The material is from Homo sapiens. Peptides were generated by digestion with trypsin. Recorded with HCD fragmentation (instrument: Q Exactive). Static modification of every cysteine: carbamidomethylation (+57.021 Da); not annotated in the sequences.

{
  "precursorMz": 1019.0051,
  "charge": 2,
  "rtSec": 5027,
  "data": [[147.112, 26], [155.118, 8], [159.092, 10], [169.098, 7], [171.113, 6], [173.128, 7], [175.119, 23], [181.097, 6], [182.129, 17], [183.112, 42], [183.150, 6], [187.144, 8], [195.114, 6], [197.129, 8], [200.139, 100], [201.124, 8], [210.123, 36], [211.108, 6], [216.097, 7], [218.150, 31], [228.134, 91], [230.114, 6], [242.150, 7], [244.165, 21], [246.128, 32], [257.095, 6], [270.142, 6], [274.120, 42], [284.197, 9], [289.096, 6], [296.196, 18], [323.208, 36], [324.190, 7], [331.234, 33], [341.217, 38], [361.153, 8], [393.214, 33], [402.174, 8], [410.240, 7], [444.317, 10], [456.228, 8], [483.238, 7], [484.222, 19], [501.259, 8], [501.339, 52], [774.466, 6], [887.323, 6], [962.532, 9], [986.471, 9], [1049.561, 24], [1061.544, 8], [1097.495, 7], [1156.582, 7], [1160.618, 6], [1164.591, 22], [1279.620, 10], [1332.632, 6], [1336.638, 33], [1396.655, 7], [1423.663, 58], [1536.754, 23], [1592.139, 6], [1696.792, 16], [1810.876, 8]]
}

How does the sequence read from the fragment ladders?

A neutral mass of 2035.996 Da follows from the precursor at m/z 1019.0051 with charge 2+.

y series read C-terminus first; origin at water plus a proton (19.018):
y1 147.112: +128.094 = K
y2 218.150: +71.038 = A
y3 331.234: +113.084 = L/I
y4 444.317: +113.083 = L/I
y5 501.339: +57.022 = G
y ion 962.532: +461.193 = a stretch of undetermined residues
y ion 1049.561: +87.029 = S
y ion 1164.591: +115.030 = D
y ion 1279.620: +115.029 = D
y ion 1336.638: +57.018 = G
y ion 1423.663: +87.025 = S
y ion 1536.754: +113.091 = L/I
y ion 1696.792: +160.038 = C(+57.02)
What remains between the final y ion and the whole peptide (MH+)? 340.21 = a stretch of undetermined residues

Here is the b series, read from the N-terminus and starting from a proton (1.007):
b2 228.134: +227.127 = perhaps A + R, or L/I + N, or Q + V (order unknown)
b3 341.217: +113.083 = L/I

So far the sequence reads <227.127>LCLSGDDS<461.193>GLLAK, with masses in place of the unread parts. Any L could be I.

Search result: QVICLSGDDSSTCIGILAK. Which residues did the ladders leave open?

QV accounts for the 227.127 gap (calc. 227.127).
STC(cam)I accounts for the 461.193 gap (calc. 461.194).
The whole peptide comes to 2035.992 Da, against 2035.996 measured.

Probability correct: 99%
Fragment assignments: y1 147.11, internal IG 171.11, a2 200.14, y2-NH3 201.12, b2-H2O 210.12, b2-NH3 211.11, y2 218.15, b2 228.13, internal IC-CO 246.13, internal IC 274.12, internal IGI 284.20, b3-H2O 323.21, b3-NH3 324.19, y3 331.23, b3 341.22, internal CLS 361.15, y4 444.32, b4-H2O 483.24, b4-NH3 484.22, y5 501.34, y9 962.53, y10 1049.56, y11 1164.59, y12 1279.62, y13 1336.64, y14 1423.66, y15 1536.75, y16 1696.79